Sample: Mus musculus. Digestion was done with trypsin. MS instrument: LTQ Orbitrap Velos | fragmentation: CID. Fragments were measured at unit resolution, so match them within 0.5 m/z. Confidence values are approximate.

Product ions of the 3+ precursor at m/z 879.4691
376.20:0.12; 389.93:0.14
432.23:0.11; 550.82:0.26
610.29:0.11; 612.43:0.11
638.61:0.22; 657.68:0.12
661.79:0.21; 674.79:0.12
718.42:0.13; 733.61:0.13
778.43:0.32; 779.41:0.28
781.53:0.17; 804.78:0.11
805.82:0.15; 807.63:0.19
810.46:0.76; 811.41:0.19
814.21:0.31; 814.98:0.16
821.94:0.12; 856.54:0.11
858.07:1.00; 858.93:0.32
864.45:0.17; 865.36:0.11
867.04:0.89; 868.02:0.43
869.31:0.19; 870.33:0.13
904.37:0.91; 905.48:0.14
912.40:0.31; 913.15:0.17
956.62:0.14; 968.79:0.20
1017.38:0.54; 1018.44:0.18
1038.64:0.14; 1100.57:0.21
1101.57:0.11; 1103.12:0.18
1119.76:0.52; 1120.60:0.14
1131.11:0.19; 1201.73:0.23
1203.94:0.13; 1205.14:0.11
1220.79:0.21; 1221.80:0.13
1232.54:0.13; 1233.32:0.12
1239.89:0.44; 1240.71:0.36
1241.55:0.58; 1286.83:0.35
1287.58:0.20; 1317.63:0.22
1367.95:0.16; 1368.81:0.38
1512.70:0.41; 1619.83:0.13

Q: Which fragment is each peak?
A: 376.20 -> y1 | 432.23 -> b2 | 550.82 -> y5++ | 718.42 -> y8++ or b11++ | 733.61 -> y2 | 810.46 -> y10++ | 867.04 -> y11++ | 904.37 -> b6 | 905.48 -> b6 M+1 | 1017.38 -> b7 | 1018.44 -> b7 M+1 | 1038.64 -> y14++ | 1100.57 -> y5 | 1101.57 -> y5 M+1 | 1103.12 -> y15++ | 1131.11 -> b16++ | 1201.73 -> y6 | 1619.83 -> y10

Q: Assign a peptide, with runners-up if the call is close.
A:
- [TMT6plex]-SDENNDLPSSFTGYFK[TMT6plex]K[TMT6plex]: 99%

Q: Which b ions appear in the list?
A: b2, b6, b7 and b16.